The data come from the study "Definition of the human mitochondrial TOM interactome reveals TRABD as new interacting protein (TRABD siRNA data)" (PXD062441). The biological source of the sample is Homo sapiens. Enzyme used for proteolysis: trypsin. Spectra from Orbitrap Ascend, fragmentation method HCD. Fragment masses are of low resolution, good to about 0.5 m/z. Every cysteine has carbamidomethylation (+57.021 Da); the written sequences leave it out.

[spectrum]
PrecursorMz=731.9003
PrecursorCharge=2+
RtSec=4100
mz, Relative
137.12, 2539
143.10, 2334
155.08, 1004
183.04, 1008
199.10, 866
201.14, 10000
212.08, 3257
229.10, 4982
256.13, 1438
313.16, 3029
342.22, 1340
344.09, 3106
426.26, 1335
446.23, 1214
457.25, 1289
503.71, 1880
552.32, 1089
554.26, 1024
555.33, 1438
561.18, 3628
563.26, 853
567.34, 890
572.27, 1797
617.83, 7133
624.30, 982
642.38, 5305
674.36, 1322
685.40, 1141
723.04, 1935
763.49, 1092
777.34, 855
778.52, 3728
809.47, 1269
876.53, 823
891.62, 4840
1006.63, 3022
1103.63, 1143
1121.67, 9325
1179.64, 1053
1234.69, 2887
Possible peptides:
1. DLLDDLK(+8)SELTGK(+8)	0.99
Mods: a heavy SILAC label on K7 and a heavy SILAC label on K13
Bond coverage: 12 of 12
From protein: Annexin A5 (ANXA5, P08758)
Protein positions: 64-76
Taxon: Homo sapiens
Order not fixed by the main ion series: none
What each peak is:
- y1-H2O, 137.12
- y1, 155.08
- a2, 201.14
- y2, 212.08
- b2, 229.10
- y3, 313.16
- b3, 342.22
- y4, 426.26
- b4, 457.25
- y9^2, 503.71
- y10-H2O^2, 552.32
- b5-H2O, 554.26
- y5, 555.33
- y10^2, 561.18
- b5, 572.27
- y11^2, 617.83
- y6-H2O, 624.30
- y6, 642.38
- y12^2, 674.36
- b6, 685.40
- precursor-H2O^2, 723.04
- y7, 778.52
- y8, 891.62
- y9, 1006.63
- y10-H2O, 1103.63
- y10, 1121.67
- y11, 1234.69